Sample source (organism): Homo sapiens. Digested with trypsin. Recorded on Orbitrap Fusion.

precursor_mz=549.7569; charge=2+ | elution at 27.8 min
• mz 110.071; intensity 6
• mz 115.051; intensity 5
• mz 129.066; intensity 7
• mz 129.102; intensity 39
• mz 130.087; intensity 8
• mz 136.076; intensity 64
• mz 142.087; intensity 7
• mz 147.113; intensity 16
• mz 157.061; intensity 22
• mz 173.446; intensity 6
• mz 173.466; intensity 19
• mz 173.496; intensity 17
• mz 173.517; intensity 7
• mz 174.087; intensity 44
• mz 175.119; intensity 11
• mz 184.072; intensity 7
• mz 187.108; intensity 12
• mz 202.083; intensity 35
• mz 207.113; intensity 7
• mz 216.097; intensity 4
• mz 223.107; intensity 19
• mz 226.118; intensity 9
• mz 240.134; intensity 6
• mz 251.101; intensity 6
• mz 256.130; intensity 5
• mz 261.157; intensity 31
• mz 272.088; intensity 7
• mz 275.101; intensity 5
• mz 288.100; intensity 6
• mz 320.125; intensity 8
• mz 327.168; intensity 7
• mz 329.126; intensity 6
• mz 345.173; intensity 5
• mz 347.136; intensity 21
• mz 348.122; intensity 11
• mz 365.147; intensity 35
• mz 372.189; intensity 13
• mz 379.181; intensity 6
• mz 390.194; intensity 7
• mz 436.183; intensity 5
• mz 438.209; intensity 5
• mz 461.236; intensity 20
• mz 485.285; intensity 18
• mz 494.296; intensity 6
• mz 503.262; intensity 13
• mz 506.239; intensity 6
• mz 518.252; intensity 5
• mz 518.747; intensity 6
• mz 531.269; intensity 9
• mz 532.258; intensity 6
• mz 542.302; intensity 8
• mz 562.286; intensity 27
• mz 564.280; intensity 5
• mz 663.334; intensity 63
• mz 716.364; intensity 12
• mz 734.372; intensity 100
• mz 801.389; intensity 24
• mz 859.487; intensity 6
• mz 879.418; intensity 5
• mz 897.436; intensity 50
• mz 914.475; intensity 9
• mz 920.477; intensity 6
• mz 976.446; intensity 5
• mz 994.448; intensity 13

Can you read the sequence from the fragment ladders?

The precursor sits at m/z 549.7569 with charge 2+, so the neutral mass is 1097.499 Da.

y-ion ladder, read starting at the C-terminus, from H2O plus a proton (19.018):
y1 147.113: +128.095 = K
y2 261.157: +114.044 = N
y4 461.236: +200.079 = tentatively A + E, order unknown
y5 562.286: +101.050 = T
y6 663.334: +101.048 = T
y7 734.372: +71.038 = A
y8 897.436: +163.064 = Y
From the last y ion to the intact peptide (MH+): 201.07 = tentatively N + S, order unknown

Reading from the N-terminal end, the b series starts at a proton (1.007):
b2 202.083: +201.076 = tentatively N + S, order unknown
b3 365.147: +163.064 = Y
b4 436.183: +71.036 = A

These singly charged ions give only part of the sequence: [gap 201.076]YATT[gap 200.079]NK.

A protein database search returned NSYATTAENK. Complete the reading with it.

201.076 = NS (calculated 201.075)
200.079 = AE (calculated 200.080)
Calculated mass 1097.499 Da; observed 1097.499 Da.

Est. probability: 0.99
Peak identities: 147.113 y1, 261.157 y2, 461.236 y4, 562.286 y5, 663.334 y6, 734.372 y7, 897.436 y8, 202.083 b2, 365.147 b3, 436.183 b4, 129.102 y1-H2O, 130.087 y1-NH3, 372.189 y3-H2O, 716.364 y7-H2O, 879.418 y8-H2O, 184.072 b2-H2O, 347.136 b3-H2O, 348.122 b3-NH3, 174.087 a2, 223.107 int(SY-CO), 251.101 int(SY), 136.076 immonium Y